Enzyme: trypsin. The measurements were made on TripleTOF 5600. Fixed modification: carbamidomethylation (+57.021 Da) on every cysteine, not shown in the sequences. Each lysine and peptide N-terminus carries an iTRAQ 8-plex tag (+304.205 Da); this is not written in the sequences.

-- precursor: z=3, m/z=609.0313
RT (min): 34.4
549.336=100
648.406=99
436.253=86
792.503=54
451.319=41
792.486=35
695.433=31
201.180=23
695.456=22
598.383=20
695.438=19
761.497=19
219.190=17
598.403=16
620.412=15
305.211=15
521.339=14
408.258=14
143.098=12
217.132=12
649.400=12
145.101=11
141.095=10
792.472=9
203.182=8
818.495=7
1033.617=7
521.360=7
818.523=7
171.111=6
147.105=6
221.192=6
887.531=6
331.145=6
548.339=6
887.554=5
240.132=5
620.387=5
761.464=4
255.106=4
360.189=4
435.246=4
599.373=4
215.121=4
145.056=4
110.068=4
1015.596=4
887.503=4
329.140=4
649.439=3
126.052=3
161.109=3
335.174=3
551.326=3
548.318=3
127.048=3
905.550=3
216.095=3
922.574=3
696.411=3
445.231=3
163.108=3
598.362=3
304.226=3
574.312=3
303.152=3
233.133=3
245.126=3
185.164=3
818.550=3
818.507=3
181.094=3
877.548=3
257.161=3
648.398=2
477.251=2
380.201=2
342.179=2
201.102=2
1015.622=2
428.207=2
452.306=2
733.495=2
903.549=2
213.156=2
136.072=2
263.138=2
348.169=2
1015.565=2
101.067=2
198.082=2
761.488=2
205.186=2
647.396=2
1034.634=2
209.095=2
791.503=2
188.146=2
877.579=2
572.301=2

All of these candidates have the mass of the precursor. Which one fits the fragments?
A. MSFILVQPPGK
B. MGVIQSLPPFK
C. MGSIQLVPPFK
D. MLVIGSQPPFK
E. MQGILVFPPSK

MLVIGSQPPFK, labeled D.

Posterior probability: 99%
Fragment ions:
171.111,int. IG
217.132,int. PF-CO
245.126,int. PF
305.211,whole tag
342.179,int. PPF
408.258,a1
436.253,b1
451.319,y1
521.339,a2
549.336,b2
598.383,y2
620.412,a3
648.406,b3
695.433,y10^2+
695.438,y3
733.495,a4
761.488,b4
792.486,y4
818.507,b5
877.548,a6
887.531,b6-H2O
905.550,b6
1015.596,b7-H2O
1033.617,b7